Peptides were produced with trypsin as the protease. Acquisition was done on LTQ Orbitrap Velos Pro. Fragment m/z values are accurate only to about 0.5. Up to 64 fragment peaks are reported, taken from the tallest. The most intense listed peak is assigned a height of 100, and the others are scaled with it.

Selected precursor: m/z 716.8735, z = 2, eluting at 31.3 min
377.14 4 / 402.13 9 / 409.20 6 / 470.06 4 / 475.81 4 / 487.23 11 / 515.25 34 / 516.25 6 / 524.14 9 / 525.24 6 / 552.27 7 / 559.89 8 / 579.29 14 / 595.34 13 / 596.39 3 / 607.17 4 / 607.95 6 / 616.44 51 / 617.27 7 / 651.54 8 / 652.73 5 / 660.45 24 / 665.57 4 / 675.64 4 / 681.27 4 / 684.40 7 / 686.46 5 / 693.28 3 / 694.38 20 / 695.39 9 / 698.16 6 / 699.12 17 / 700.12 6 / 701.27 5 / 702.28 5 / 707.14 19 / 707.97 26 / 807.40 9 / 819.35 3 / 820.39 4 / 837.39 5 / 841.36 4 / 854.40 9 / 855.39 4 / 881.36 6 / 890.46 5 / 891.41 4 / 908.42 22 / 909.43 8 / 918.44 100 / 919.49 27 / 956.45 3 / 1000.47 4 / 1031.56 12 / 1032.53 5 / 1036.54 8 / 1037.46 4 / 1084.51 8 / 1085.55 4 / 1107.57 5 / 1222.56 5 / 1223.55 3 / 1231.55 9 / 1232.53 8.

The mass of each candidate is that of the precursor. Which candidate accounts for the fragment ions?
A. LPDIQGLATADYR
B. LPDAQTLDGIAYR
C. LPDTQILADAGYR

Answer B: LPDAQTLDGIAYR.

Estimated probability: 99%
Peak labels: 409.20: y3, 525.24: b5, 579.29: y5, 660.45: y12 2+, 694.38: y6, 695.39: y6 13C, 707.97: parent-H2O 2+, 807.40: y7, 837.39: b8-NH3, 854.40: b8, 855.39: b8 13C, 890.46: y8-H2O, 908.42: y8, 909.43: y8 13C, 1036.54: y9, 1037.46: y9 13C, 1107.57: y10, 1222.56: y11, 1223.55: y11 13C